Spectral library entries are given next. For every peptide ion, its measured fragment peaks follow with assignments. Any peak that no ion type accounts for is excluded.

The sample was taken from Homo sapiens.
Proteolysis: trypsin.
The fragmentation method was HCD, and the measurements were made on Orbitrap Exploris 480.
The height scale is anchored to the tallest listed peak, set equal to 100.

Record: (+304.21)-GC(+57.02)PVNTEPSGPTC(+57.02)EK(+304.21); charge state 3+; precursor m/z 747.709
155.08	7	internal GP
157.10	6	internal PS-CO
167.08	4	internal PS-H2O
169.13	20	internal PV-CO
171.11	8	internal PT-CO
181.10	3	internal PT-H2O
185.09	6	internal PS
188.10	3	internal NT-CO
197.13	3	internal PV
198.09	15	internal NT-H2O
199.11	5	internal PT
213.09	2	internal TE-H2O
216.10	9	internal NT
224.10	10	internal PSG-H2O
231.10	3	internal TE
238.12	3	internal GPT-H2O
242.11	6	internal PSG
256.13	4	internal GPT
262.09	3	internal TC(+57.02)
290.08	2	internal C(+57.02)E
305.21	8	whole tag
311.17	6	internal PVN
327.13	4	internal NTE-H2O
345.14	2	internal NTE
362.24	10	b1
370.70	5	y3++
412.22	3	y4-H2O++
421.22	2	y4++
451.32	44	y1
460.74	3	y5-H2O++
469.75	13	y5++
489.26	3	y6-H2O++
494.27	15	a2
498.26	5	y6++
522.27	100	b2
562.35	5	y2-H2O
580.36	29	y2
581.30	2	y8-H2O++
590.30	15	y8++
619.32	5	b3
690.39	19	a4
718.39	46	b4
740.39	31	y3
804.44	2	a5
823.43	2	y4-H2O
832.43	18	b5
841.44	16	y4
851.42	3	y13-H2O++
905.48	3	a6
915.47	5	b6-H2O
933.48	7	b6
938.49	15	y5
995.52	11	y6
1034.53	5	a7
1044.51	3	b7-H2O
1045.50	3	b7-NH3
1062.52	16	b7
1082.55	8	y7
1161.59	2	y8-H2O
1179.60	19	y8
Probability: 99%

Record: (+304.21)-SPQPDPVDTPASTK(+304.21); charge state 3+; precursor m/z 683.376
256.13	9	internal PAS
305.21	28	whole tag
310.14	6	internal PDP
312.16	43	internal DPV
392.25	82	b1
404.25	15	y5++
413.20	9	internal PVDT
451.32	42	y1
524.23	9	internal PDPVD
552.37	28	y2
589.36	26	a3
617.36	100	b3
639.40	52	y3
710.44	29	y4
807.49	55	y5
829.44	66	b5
908.54	7	y6
1023.56	9	y7
1025.56	7	b7
Probability: 99%

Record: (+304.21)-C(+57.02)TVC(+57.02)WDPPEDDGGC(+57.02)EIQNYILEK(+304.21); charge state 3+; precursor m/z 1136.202
136.08	6	imm. Y
159.09	4	imm. W
195.11	2	internal PP
218.06	2	internal GC(+57.02)
227.10	3	internal PE
242.15	3	internal IQ
243.11	7	internal QN
250.12	4	internal NY-CO
275.08	2	internal GGC(+57.02)
278.11	4	internal NY
290.08	5	internal C(+57.02)E
305.21	11	whole tag
324.16	7	internal PPE
342.13	5	internal PED
347.10	2	internal GC(+57.02)E
356.19	2	internal IQN
361.15	2	internal TVC(+57.02)
391.20	3	internal NYI
403.16	2	internal C(+57.02)EI
404.12	2	internal GGC(+57.02)E
406.17	6	internal QNY
437.25	3	a1
439.18	13	internal DPPE
451.32	44	y1
457.16	5	internal PEDD
462.14	3	internal C(+57.02)WD
465.24	16	b1
519.26	2	internal IQNY
538.30	4	a2
548.28	3	b2-H2O
554.21	13	internal PPEDD
562.35	6	y2-H2O
566.29	22	b2
580.36	38	y2
611.23	2	internal PPEDDG
637.37	11	a3
647.35	5	b3-H2O
665.36	31	b3
675.44	2	y3-H2O
693.45	55	y3
797.40	7	a4
806.53	30	y4
825.39	25	b4
969.59	12	y5
983.48	8	a5
1011.47	10	b5
1035.49	2	y15-NH3++
1083.64	9	y6
1108.49	2	b6-H2O
1126.50	100	b6
1132.54	2	y17-NH3++
1141.05	3	y17++
1194.67	4	y7-NH3
1211.70	7	y7
1223.56	2	b7
1324.78	2	y8
Probability: 99%

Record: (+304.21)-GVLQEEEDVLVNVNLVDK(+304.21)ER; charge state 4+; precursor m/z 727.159
112.09	6	imm. R-NH3
175.12	30	y1
185.16	12	internal VL-CO
187.11	11	internal DV-CO
213.16	9	internal VL
214.12	13	internal VN
215.10	6	internal DV
227.07	8	internal ED-H2O
231.10	6	internal EE-CO
240.10	7	internal QE-H2O
241.08	36	internal EE-H2O
242.15	9	internal LQ
245.08	17	internal ED
258.11	11	internal QE
259.09	18	internal EE
287.13	5	y2-NH3
305.21	17	whole tag
327.20	8	internal LVN
328.19	6	internal DVL
344.15	7	internal EDV
356.11	11	internal EED-H2O
362.24	24	b1
368.74	13	y3++
374.12	7	internal EED
426.25	5	y4++
433.31	16	a2
461.30	100	b2
503.16	5	internal EEED
546.39	5	a3
574.39	93	b3
589.35	5	y7++
638.88	9	y8++
674.45	5	a4
695.90	26	y9++
702.45	62	b4
736.46	14	y3
745.44	33	y10++
801.98	23	y11++
803.50	4	a5
814.46	7	b5-NH3
831.49	26	b5
834.46	5	y4-NH3
851.50	10	y4
909.03	7	y13++
950.56	8	y5
960.53	13	b6
1063.64	5	y6
1177.69	10	y7
1204.60	15	b8
1373.77	4	y9-NH3
1390.80	10	y9
1489.86	5	y10
Probability: 99%